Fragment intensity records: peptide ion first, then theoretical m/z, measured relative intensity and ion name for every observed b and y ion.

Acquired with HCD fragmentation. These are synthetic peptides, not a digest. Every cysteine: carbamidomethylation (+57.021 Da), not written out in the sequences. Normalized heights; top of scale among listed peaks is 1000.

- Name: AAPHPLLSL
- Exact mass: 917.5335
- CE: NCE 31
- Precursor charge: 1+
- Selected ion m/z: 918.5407
  Peak m/z      Abund        ion
--------------------------------
   332.218        120         y3
   377.193       1000         b4
   474.246        130         b5
   542.355        960         y5
   587.330        300         b6
   679.414        110         y6
   700.414        470         b7
   776.466        700         y7
   787.446        140         b8
END

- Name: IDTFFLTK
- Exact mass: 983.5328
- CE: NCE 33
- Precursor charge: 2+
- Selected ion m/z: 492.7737
  Peak m/z      Abund        ion
--------------------------------
   147.113        190         y1
   229.118        490         b2
   248.160        490         y2
   330.166         60         b3
   361.245        420         y3
   477.234         30         b4
   508.313        430         y4
   624.303         80         b5
   655.381        270         y5
   756.429        750         y6
   871.456       1000         y7
END

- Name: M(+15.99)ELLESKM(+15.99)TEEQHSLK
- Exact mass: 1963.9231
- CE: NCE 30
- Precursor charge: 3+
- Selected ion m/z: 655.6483
  Peak m/z      Abund        ion
--------------------------------
   147.113        160         y1
   260.197         50         y2
   277.085        560         b2
   347.229        160         y3
   390.169        670         b3
   484.288         60         y4
   503.253         60         b4
   559.761         40      y9 2+
   623.808        140     y10 2+
   667.324        430     y11 2+
   731.846        520     y12 2+
   741.389        170         y6
   788.388       1000     y13 2+
   844.930        930     y14 2+
   870.432        170         y7
   909.451        200     y15 2+
   971.479        210         y8
  1118.515         90         y9
END